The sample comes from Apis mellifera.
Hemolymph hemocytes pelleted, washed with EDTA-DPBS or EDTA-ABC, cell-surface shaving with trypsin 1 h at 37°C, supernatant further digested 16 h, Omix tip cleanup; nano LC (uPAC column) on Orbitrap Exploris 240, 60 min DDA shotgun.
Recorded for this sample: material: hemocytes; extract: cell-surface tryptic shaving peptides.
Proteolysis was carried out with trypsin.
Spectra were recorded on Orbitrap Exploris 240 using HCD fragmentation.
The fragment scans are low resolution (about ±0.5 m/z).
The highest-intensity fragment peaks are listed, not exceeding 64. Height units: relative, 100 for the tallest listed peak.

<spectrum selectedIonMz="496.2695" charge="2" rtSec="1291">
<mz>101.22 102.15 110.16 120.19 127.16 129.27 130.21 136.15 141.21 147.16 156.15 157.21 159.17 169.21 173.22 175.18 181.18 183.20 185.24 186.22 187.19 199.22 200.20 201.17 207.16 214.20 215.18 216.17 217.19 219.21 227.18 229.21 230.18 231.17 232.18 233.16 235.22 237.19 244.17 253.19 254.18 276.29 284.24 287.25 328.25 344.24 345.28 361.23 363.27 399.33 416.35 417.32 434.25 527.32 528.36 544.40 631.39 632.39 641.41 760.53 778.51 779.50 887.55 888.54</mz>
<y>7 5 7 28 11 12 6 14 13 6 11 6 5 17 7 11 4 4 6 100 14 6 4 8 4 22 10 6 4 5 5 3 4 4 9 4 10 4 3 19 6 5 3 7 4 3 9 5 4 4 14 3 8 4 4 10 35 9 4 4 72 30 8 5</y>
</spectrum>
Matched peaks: 120.19 = F immonium | 175.18 = y1 | 186.22 = a2 | 214.20 = b2 | 232.18 = y2 | 328.25 = y3-NH3 | 344.24 = b3-NH3 | 345.28 = y3 | 361.23 = b3 | 399.33 = y4-NH3 | 416.35 = y4 | 417.32 = y4 isotope | 527.32 = y5-NH3 | 544.40 = y5 | 631.39 = y6 | 632.39 = y6 isotope | 778.51 = y7 | 779.50 = y7 isotope
Call: NVFSQAIGR, 99%
Modifications: none
Calculated mass: 990.5247 Da
Precursor error: -0.2 ppm
From protein: Protein RER1 (410094, A0A7M7GVY3)
Residues: 14-22
Protein's organism: Apis mellifera
Measured neutral mass: 990.524 Da
Order taken from the database: N1-V2